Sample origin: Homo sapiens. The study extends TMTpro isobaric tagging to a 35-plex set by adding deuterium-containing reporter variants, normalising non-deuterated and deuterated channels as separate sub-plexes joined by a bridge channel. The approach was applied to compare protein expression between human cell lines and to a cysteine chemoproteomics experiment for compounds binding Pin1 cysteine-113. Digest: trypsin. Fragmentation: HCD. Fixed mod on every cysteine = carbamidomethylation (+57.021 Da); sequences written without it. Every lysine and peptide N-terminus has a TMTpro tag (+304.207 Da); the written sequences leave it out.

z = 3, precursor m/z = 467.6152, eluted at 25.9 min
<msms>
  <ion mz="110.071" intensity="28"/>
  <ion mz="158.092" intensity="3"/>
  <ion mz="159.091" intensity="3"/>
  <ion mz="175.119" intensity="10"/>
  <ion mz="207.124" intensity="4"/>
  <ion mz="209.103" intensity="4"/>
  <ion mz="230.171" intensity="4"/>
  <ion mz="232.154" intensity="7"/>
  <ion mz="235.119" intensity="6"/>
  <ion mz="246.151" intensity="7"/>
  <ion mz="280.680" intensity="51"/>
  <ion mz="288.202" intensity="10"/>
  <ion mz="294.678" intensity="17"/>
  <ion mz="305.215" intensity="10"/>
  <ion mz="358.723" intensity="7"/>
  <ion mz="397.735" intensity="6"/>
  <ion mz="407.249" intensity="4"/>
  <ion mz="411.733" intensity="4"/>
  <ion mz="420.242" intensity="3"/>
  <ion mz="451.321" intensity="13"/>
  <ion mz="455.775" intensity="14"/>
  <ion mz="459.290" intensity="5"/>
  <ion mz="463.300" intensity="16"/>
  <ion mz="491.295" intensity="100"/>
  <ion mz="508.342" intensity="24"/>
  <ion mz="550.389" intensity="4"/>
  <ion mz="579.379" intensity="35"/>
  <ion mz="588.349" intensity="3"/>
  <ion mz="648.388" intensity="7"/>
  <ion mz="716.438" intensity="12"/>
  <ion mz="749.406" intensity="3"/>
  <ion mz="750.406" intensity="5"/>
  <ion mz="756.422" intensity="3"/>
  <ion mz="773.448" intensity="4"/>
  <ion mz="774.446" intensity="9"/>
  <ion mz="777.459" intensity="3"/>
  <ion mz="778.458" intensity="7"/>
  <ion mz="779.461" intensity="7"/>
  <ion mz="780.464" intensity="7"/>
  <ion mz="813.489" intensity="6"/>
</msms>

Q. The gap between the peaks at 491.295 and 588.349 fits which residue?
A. The step is 97.054; proline (P) has residue mass 97.053 and matches it.

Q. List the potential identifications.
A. WPPHAGK - almost certain

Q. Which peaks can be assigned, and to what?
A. imm(H) 110.071 | imm(W) 159.091 | int PH-CO 207.124 | int HA 209.103 | int PH 235.119 | intact tag 305.215 | y4++ 358.723 | y5++ 407.249 | b4++ 411.733 | y1+ 451.321 | y6++ 455.775 | a1+ 463.300 | b1+ 491.295 | y2+ 508.342 | y3+ 579.379 | b2+ 588.349 | y4+ 716.438 | y5+ 813.489

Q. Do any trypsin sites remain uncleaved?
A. No missed cleavages.